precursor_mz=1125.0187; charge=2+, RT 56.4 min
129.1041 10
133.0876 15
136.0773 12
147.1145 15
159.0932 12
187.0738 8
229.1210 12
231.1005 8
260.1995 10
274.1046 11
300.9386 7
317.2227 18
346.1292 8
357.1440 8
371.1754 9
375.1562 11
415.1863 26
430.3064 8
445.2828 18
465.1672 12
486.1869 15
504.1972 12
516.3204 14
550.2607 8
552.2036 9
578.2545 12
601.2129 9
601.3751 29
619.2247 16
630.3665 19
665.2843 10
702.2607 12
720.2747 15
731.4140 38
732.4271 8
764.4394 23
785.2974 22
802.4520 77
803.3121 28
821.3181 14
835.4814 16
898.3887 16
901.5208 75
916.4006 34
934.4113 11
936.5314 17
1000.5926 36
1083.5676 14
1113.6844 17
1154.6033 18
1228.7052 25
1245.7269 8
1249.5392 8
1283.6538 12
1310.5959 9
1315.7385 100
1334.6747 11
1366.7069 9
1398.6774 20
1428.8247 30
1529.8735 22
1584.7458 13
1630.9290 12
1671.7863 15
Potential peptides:
1. ADIDYSWDEAM(ox)TAYGNLGIK [firm]
Monoisotopic mass: 2247.9994 Da
Precursor error: +10.4 ppm
Intensity explained: 28%
Backbone bonds with an ion: 16 of 19
Protein's organism: Leuconostoc gelidum
Observed mass: 2248.023 Da
Fragment ions: 147.1145 y1 | 260.1995 y2 | 317.2227 y3 | 430.3064 y4 | 601.3751 y6 | 764.4394 y7 | 835.4814 y8 | 936.5314 y9 | 1083.5676 y10 | 1154.6033 y11 | 1283.6538 y12 | 1398.6774 y13 | 1584.7458 y14 | 1671.7863 y15 | 187.0738 b2 | 415.1863 b4 | 578.2545 b5 | 665.2843 b6 | 129.1041 y1-H2O | 1334.6747 y13-CH4SO | 550.2607 a5 | 136.0773 imm Y | 159.0932 imm W
Apparently also in the isolation window: SGETEDTTISDLVVATNAGQIK, charge 2, m/z 1125.08; its peaks: 274.1046 b3 | 375.1562 b4 | 445.2828 y4 | 504.1972 b5 | 516.3204 y5 | 619.2247 b6 | 630.3665 y6 | 720.2747 b7 | 731.4140 y7 | 802.4520 y8 | 901.5208 y9 | 934.4113 b9 | 1000.5926 y10 | 1113.6844 y11 | 1228.7052 y12 | 1315.7385 y13 | 1428.8247 y14 | 1529.8735 y15 | 1630.9290 y16

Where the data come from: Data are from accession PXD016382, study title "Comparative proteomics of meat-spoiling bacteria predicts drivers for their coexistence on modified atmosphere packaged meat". Recorded for this sample: material: bacterial cells; medium: meat simulation medium; time: exponential growth phase. Proteins were proteolysed with trypsin. MS/MS on Q Exactive HF-X, fragmentation by HCD.